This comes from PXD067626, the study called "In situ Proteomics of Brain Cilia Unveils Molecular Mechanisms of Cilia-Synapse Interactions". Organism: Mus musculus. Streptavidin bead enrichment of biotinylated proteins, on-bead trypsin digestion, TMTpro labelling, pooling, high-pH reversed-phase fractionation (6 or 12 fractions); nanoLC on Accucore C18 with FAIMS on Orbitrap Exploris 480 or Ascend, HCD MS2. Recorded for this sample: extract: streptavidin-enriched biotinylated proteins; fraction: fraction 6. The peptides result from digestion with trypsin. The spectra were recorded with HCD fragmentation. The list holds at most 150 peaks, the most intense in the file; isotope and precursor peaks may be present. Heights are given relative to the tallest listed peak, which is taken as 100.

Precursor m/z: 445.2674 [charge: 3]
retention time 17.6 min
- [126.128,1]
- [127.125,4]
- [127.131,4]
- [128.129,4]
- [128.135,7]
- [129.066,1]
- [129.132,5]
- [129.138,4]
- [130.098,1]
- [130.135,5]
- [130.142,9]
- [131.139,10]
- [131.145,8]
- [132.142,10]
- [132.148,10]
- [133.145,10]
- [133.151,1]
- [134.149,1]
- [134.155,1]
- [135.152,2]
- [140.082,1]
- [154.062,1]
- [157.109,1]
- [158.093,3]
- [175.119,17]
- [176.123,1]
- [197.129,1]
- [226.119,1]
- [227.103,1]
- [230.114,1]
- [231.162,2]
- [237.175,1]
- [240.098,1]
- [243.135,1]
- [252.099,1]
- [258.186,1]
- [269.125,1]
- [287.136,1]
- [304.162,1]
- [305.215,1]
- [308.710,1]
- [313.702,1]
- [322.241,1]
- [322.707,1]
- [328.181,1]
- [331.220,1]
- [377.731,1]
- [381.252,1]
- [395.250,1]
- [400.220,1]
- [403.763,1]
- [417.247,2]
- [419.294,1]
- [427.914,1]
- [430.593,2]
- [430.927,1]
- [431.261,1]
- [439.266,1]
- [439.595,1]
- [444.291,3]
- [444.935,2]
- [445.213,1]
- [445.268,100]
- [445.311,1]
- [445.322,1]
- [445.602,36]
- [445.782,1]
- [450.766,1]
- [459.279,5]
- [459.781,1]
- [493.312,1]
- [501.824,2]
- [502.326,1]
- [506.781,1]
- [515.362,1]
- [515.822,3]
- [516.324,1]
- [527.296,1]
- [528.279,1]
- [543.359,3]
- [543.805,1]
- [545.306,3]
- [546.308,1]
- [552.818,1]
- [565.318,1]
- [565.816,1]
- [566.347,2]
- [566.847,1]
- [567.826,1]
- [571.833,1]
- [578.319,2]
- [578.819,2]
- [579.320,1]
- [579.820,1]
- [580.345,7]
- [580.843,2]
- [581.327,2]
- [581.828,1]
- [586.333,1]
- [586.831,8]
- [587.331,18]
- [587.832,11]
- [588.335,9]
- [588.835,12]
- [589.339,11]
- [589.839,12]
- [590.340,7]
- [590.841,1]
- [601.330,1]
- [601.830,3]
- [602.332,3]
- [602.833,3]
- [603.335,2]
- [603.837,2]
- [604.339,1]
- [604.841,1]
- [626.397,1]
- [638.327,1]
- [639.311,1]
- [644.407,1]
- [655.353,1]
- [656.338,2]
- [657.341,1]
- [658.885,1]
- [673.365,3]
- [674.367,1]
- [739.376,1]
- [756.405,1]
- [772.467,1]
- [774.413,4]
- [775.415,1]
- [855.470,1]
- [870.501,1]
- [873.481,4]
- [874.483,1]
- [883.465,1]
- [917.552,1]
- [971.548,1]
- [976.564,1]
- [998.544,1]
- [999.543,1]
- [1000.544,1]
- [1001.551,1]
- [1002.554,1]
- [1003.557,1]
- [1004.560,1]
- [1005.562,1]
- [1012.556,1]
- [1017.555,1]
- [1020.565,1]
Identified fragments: 175.119 (y1 +R) | 304.162 (y2 +E) | 417.247 (y3 +L) | 545.306 (y4 +Q) | 673.365 (y5 +Q) | 774.413 (y6 +T) | 873.481 (y7 +V) | 231.162 (b1^2 +[TMTpro]-R) | 331.220 (b3^2 +VT) | 395.250 (b4^2 +Q) | 917.552 (b5 +Q) | 459.279 (b5^2) | 515.822 (b6^2 +L) | 580.345 (b7^2 +E) | 157.109 (y1-18) | 158.093 (y1-17) | 287.136 (y2-17) | 400.220 (y3-17) | 527.296 (y4-18) | 528.279 (y4-17) | 655.353 (y5-18) | 656.338 (y5-17) | 328.181 (y5-18^2) | 756.405 (y6-18) | 855.470 (y7-18) | 543.359 (b2-17) | 644.407 (b3-17) | 322.707 (b3-17^2) | 772.467 (b4-17) | 450.766 (b5-17^2) | 571.833 (b7-17^2) | 439.266 (precursor-18^3) | 445.268 (precursor^3) | 230.114 (internal TQ) | 243.135 (internal LE) | 305.215 (cleaved tag) | 126.128 (reporter) | 127.125 (reporter) | 127.131 (reporter) | 128.129 (reporter) | 128.135 (reporter) | 129.132 (reporter) | 129.138 (reporter) | 130.135 (reporter) | 130.142 (reporter) | 131.139 (reporter) | 131.145 (reporter) | 132.142 (reporter) | 132.148 (reporter) | 133.145 (reporter) | 133.151 (reporter) | 134.149 (reporter) | 134.155 (reporter) | 135.152 (reporter) | 176.123 (y1 isotope) | 445.602 (precursor^3 isotope) | 459.781 (b5^2 isotope) | 516.324 (b6^2 isotope) | 546.308 (y4 isotope) | 580.843 (b7^2 isotope) | 657.341 (y5-17 isotope) | 674.367 (y5 isotope) | 775.415 (y6 isotope) | 874.483 (y7 isotope)
Best match: [TMTpro]-RVTQQLER
Confidence in the match: 99%
Molecular formula: C50[13C]7H101N17[15N]2O17 | Error: +0.4 ppm | Bonds covered: 7 of 7 | From protein: Charged multivesicular body protein 6 (Chmp6, P0C0A3) | Measured neutral mass: 1332.780 Da